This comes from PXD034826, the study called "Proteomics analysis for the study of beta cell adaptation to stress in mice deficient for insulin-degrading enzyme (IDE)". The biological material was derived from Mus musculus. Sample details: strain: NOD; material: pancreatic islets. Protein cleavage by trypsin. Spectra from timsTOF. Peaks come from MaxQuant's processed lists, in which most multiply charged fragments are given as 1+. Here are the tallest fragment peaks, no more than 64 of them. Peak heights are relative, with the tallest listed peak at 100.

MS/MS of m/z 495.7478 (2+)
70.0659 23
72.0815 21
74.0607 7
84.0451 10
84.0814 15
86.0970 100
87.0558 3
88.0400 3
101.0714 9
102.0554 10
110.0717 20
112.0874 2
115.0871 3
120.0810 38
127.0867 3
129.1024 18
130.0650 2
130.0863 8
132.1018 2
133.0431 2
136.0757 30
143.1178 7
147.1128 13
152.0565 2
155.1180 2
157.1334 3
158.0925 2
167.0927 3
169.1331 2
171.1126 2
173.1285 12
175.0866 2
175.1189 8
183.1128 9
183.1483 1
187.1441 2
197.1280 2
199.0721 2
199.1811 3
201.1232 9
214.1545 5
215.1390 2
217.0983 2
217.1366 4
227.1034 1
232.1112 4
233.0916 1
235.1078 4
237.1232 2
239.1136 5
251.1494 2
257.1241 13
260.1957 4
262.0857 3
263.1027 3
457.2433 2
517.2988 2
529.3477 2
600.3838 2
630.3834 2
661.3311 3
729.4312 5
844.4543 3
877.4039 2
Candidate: LSEGFSIHT (medium, 70%); another sequence or form (very low, 30%)
Observed mass: 989.481 Da
Assignments: 74.0607 [imm. T], 84.0451 [imm. E-H2O], 86.0970 [imm. L/I], 102.0554 [y1-H2O], 110.0717 [imm. H], 120.0810 [imm. F], 173.1285 [a2], 183.1128 [b2-H2O], 201.1232 [b2], 217.0983 [int FS-H2O], 235.1078 [int FS], 239.1136 [y2-H2O], 251.1494 [int IH], 257.1241 [y2], 457.2433 [y4], 661.3311 [y6], 877.4039 [y8]